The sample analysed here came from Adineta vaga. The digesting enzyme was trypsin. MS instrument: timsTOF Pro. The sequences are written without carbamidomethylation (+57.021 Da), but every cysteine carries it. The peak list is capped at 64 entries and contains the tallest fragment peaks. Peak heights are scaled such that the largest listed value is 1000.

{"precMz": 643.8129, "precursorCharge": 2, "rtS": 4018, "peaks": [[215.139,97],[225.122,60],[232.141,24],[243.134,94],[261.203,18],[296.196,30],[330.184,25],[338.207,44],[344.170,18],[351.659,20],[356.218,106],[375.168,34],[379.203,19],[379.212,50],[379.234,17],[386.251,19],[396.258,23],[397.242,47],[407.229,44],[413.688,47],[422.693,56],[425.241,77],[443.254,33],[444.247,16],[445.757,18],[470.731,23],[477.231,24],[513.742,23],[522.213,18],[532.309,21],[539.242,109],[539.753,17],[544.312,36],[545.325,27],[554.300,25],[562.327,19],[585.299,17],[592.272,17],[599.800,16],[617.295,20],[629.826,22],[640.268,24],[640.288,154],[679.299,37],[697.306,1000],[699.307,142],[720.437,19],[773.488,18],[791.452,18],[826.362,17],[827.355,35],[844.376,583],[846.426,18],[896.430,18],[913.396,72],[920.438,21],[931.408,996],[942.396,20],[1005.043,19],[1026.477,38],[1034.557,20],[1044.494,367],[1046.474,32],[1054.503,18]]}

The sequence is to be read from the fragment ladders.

The precursor, m/z 643.8129 with charge state 2+, has neutral mass 1285.611 Da.

y series, read from the C-terminus, starting from water plus a proton (19.018):
y2 232.141: +213.123 = a gap, perhaps G + R, or N + V
y3 379.212: +147.071 = F
y4 539.242: +160.030 = C(+57.02)
y5 640.288: +101.046 = T
y6 697.306: +57.018 = G
y7 844.376: +147.070 = F
y8 931.408: +87.032 = S
y9 1044.494: +113.086 = L/I
What remains between the final y ion and the whole peptide (MH+)? 242.12 = a gap, perhaps E + L/I, or K + N

Series: b; read from: N-terminus; start: a proton (1.007):
b2 243.134: +242.127 = a gap, perhaps E + L/I, or K + N
b3 356.218: +113.084 = L/I
b4 443.254: +87.036 = S

That gives [gap 242.127]LSFGTCF[gap 213.123]; these steps do not settle the rest. Mass does not tell L from I, so L stands for either.

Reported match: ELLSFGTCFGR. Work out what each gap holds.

EL accounts for the 242.127 gap (calc. 242.127).
GR accounts for the 213.123 gap (calc. 213.123).
The peptide's calculated mass is 1285.613 Da.

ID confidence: near certain
What each peak is:
ion	m/z
y2	232.141
y3	379.212
y4	539.242
y5	640.288
y6	697.306
y7	844.376
y7²⁺	422.693
y8	931.408
y9	1044.494
b2	243.134
b3	356.218
b4	443.254
y4-NH3	522.213
y6-H2O	679.299
y7-H2O	826.362
y7-NH3	827.355
y7-H2O²⁺	413.688
y8-H2O	913.396
y9-H2O	1026.477
y9-H2O²⁺	513.742
b2-H2O	225.122
b3-H2O	338.207
b4-H2O	425.241
a2	215.139